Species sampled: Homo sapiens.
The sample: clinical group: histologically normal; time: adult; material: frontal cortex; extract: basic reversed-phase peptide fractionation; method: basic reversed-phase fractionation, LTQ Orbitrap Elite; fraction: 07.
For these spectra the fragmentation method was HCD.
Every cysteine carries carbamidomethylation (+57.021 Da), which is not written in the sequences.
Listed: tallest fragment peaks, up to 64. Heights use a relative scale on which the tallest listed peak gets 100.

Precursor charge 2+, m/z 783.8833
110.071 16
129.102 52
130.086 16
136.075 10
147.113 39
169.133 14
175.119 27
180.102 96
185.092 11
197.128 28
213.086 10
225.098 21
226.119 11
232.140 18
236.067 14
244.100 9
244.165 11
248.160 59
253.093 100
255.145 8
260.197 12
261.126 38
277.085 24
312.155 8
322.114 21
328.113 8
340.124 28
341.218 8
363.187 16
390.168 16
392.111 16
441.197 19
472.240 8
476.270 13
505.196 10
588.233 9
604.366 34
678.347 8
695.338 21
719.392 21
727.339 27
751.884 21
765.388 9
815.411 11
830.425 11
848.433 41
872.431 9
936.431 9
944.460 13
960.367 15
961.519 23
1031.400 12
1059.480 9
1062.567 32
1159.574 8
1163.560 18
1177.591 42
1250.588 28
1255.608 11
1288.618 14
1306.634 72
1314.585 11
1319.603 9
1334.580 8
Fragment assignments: y1 +K (147.113) | y2 +T (248.160) | y3 +D (363.187) | y4 +L (476.270) | y5 +K (604.366) | y6 +D (719.392) | y7 +E (848.433) | y8 +I (961.519) | y9 +T (1062.567) | y10 +D (1177.591) | y11 +E (1306.634) | y12++ +M(ox) (727.339) | b2 +IM(ox) (261.126) | b3 +E (390.168) | b4 +D (505.196) | b11 (1319.603) | y1-H2O (129.102) | y1-NH3 (130.086) | y7-H2O (830.425) | y10-H2O (1159.574) | y11-H2O (1288.618) | y12-CH4SO++ (695.338) | b2-CH4SO (197.128) | b4-CH4SO (441.197) | b5-H2O (588.233) | b11-CH4SO (1255.608) | prec-CH4SO++ (751.884) | internal M(ox)E (277.085) | internal M(ox)ED (392.111) | internal DKLD (472.240)
Putative peptide: IM(ox)EDTIEDKLDTK
Conf.: 99%
Next best: none in contention
PTMs: oxidation on M2
Formula: C65H111N15O27S
Precursor mass error: +1.7 ppm
Cleavages seen: 12 of 12
Source protein: Syntaxin-binding protein 1 (STXBP1, P61764)
Location: 485-497
Species: Homo sapiens